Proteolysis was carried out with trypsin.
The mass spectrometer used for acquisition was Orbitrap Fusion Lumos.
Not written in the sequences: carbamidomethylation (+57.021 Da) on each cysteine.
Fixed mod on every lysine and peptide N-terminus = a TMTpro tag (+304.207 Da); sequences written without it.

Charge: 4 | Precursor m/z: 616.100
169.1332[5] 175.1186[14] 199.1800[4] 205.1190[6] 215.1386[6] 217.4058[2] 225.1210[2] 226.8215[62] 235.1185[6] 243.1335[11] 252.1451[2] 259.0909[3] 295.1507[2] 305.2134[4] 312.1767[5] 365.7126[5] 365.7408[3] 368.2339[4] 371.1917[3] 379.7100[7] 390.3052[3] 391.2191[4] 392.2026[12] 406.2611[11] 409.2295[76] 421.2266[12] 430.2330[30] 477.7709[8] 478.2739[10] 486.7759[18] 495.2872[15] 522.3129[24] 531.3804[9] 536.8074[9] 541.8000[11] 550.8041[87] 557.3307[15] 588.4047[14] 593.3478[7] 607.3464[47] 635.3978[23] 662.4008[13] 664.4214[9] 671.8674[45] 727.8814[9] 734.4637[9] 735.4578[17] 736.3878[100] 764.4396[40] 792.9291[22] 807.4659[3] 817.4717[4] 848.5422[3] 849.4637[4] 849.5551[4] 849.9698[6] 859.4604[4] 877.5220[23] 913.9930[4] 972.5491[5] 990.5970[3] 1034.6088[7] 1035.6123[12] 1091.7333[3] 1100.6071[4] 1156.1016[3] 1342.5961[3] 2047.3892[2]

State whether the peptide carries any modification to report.
No, none.

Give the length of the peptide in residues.
Peptide length = 18 residues.

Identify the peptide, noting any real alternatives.
TNTHTLQIEEILELLPHR, probability 99%

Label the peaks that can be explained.
  175.1186 y1
  312.1767 y2
  409.2295 y3
  205.1190 y3++
  522.3129 y4
  635.3978 y5
  764.4396 y6
  877.5220 y7
  406.2611 b1
  379.7100 b4++
  859.4604 b5
  430.2330 b5++
  972.5491 b6
  486.7759 b6++
  1100.6071 b7
  550.8041 b7++
  607.3464 b8++
  671.8674 b9++
  736.3878 b10++
  792.9291 b11++
  849.4637 b12++
  913.9930 b13++
  295.1507 y2-NH3
  391.2191 y3-H2O
  392.2026 y3-NH3
  371.1917 b4-NH3++
  421.2266 b5-H2O++
  477.7709 b6-H2O++
  541.8000 b7-H2O++
  727.8814 b10-NH3++
  215.1386 int(TL)
  225.1210 int(IE-H2O)
  235.1185 int(PH)
  243.1335 int(IE)
  259.0909 int(EE)
  305.2134 tag ion
  849.9698 b12++ iso1

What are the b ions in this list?
b1, b4, b5, b6, b7, b8, b9, b10, b11, b12 and b13.

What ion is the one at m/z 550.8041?
The ion observed at m/z 550.8041 is b7++. It represents the first 7 residues (TNTHTLQ), charge 2+.

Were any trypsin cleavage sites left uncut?
Missed sites: 0.